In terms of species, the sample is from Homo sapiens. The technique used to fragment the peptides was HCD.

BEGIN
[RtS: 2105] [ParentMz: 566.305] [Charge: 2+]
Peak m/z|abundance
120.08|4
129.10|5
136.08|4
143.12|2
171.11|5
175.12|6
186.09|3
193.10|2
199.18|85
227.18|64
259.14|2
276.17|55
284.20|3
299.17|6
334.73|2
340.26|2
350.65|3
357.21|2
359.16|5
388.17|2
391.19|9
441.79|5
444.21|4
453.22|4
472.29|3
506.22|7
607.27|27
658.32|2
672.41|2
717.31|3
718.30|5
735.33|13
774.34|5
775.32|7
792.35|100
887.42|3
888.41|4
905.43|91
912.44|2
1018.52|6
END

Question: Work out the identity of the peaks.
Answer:
  143.12 internal LG-CO
  171.11 internal LG
  175.12 y1
  186.09 internal GQ
  199.18 a2
  227.18 b2
  259.14 y2-NH3
  276.17 y2
  284.20 internal LLG
  299.17 internal LGQ
  340.26 b3
  359.16 y6-H2O(2+)
  388.17 y7-NH3(2+)
  391.19 y3
  444.21 y8-H2O(2+)
  453.22 y8(2+)
  506.22 y4
  607.27 y5
  717.31 y6-H2O
  718.30 y6-NH3
  735.33 y6
  774.34 y7-H2O
  775.32 y7-NH3
  792.35 y7
  887.42 y8-H2O
  888.41 y8-NH3
  905.43 y8
  1018.52 y9

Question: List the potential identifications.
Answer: LLLGQTDDTR [99%]

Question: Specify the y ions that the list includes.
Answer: y1, y2, y3, y4, y5, y6, y7, y8 and y9.

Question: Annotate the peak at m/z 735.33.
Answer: The ion at m/z 735.33 is y6, corresponding to the last 6 residues (QTDDTR), charge 1+.

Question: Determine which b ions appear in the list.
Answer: b2 and b3.